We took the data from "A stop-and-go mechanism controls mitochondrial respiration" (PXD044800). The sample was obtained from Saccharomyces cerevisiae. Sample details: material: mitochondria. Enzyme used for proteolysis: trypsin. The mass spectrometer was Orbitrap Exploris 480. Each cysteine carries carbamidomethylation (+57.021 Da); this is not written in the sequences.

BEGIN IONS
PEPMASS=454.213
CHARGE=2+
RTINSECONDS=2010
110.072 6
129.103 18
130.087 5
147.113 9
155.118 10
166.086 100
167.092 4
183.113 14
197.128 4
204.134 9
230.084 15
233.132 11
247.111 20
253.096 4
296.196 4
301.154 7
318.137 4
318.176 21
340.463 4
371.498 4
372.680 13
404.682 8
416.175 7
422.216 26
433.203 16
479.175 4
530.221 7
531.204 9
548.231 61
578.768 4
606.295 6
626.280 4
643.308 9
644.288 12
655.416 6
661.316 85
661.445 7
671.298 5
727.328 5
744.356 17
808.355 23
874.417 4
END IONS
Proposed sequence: VM[+15.9949]LN[+0.9840]DNGK
ID confidence: high
Formula: C36H62N10O15S | Matched intensity: 65% | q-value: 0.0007
Fragment ions:
- y(1)+, 147.11
- y(2)+, 204.13
- y(3)+, 318.18
- y(4)+, 433.20
- y(5)+, 548.23
- y(6)+, 661.32
- y(7)+, 808.36
- y(7)++, 404.68
- b(2)+, 247.11
- y(1)-H2O+, 129.10
- y(1)-NH3+, 130.09
- y(3)-NH3+, 301.15
- y(4)-NH3+, 416.18
- y(5)-H2O+, 530.22
- y(5)-NH3+, 531.20
- y(6)-H2O+, 643.31
- y(6)-NH3+, 644.29
- y(7)-CH4SO+, 744.36
- y(7)-CH4SO++, 372.68
- b(2)-CH4SO+, 183.11
- b(3)-CH4SO+, 296.20
- parent-CH4SO++, 422.22